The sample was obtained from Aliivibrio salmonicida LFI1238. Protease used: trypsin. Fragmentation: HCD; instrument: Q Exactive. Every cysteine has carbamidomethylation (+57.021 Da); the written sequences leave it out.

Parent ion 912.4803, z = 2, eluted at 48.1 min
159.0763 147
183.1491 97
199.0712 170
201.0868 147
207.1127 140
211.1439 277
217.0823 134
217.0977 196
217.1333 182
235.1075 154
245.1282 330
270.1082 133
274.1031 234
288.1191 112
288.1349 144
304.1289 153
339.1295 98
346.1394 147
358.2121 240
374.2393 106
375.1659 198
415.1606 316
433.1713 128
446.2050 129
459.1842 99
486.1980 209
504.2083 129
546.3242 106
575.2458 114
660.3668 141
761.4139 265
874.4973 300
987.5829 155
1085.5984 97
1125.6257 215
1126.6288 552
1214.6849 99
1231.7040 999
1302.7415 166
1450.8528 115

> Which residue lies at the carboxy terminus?
Lysine, i.e. K.

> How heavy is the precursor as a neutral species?
1822.946 Da, calculated as (m/z − 1.00728) × 2.

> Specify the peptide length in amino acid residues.
17 residues in total.

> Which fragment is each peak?
159.0763: SA internal, 199.0712: b2-18, 207.1127: SF-28 internal, 217.0823: b2, 217.0977: SF-18 internal, 217.1333: PF-28 internal, 235.1075: SF internal, 245.1282: PF internal, 346.1394: b3-18, 358.2121: PFI internal, 374.2393: y3, 433.1713: b4-18, 504.2083: b5-18, 546.3242: y5, 575.2458: b6-18, 660.3668: y6, 761.4139: y7, 874.4973: y8, 987.5829: y9, 1214.6849: y11-17, 1231.7040: y11, 1302.7415: y12

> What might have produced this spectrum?
ESFSAAPFILTNTANIK
Chance of being right: 99%
Alternatives: none

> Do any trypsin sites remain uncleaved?
No.

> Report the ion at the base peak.
Ion y11 is the peak at m/z 1231.7040: the last 11 residues (PFILTNTANIK), charge 1+.

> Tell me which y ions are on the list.
y3, y5, y6, y7, y8, y9, y11 and y12.